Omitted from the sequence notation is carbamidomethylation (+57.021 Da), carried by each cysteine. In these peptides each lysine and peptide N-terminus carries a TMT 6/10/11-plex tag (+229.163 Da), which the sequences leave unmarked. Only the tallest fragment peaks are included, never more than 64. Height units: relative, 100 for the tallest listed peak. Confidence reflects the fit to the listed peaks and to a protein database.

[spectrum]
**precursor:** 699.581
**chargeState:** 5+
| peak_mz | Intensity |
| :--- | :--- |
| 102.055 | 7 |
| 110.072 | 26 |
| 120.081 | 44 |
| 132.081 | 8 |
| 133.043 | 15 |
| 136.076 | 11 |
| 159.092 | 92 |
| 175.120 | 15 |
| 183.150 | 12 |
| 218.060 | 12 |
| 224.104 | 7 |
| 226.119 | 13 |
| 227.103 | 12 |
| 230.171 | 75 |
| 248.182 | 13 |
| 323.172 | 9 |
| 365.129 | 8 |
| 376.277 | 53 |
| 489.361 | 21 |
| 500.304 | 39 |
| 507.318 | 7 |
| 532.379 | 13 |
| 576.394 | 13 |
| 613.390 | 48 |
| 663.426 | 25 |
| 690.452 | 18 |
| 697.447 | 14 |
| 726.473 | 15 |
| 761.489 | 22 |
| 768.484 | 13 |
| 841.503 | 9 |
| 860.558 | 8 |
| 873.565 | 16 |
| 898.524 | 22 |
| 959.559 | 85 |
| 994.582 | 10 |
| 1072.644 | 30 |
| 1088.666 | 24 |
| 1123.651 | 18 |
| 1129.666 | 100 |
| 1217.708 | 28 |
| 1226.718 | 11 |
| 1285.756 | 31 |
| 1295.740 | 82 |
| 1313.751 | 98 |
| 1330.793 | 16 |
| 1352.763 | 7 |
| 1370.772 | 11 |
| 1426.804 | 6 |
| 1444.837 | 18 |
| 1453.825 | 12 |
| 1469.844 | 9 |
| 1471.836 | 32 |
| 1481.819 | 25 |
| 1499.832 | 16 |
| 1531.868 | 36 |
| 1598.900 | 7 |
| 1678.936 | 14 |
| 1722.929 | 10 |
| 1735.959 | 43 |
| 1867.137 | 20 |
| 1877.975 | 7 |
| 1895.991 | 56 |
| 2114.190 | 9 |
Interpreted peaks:
175.120 → y1
532.379 → y2
1088.666 → y7
1217.708 → y8
1330.793 → y9
1444.837 → y10
1531.868 → y11
1678.936 → y12
1735.959 → y13
1895.991 → y14
959.559 → b5
1072.644 → b6
1129.666 → b7
1226.718 → b8
1313.751 → b9
1499.832 → b10
1598.900 → b11
1877.975 → y14-H2O
1295.740 → b9-H2O
1481.819 → b10-H2O
1285.756 → a9
1471.836 → a10
218.060 → int. CG
365.129 → int. CGF
102.055 → imm. E
120.081 → imm. F
133.043 → imm. C(cam)
159.092 → imm. W
230.171 → whole tag
Call: KAEGDLGPSWVCGFSNLESQVLEKR
How sure: confident, 99%
Molecular formula: C146[13C]12H252N37[15N]3O46S; Calculated monoisotopic mass: 3492.8644 Da; Backbone bonds with an ion: 16 of 24; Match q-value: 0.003; Residues the ladder does not order: K1-D5, S19-E23

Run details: Species sampled: Homo sapiens. Sample details: strain: iPSC line with NKX2-1 GFP and SFTPC tdTomato reporters; material: iPSC-derived alveolar epithelial type 2 cells; genotype: doxycycline-inducible KRAS G12D in AAVS1; extract: whole proteome; tmt mix: doxycycline vs vehicle. The digest was prepared with trypsin. MS used: Q Exactive HF-X. These are deconvoluted peaks, so an ion of higher charge, the precursor included, can appear at its 1+ m/z.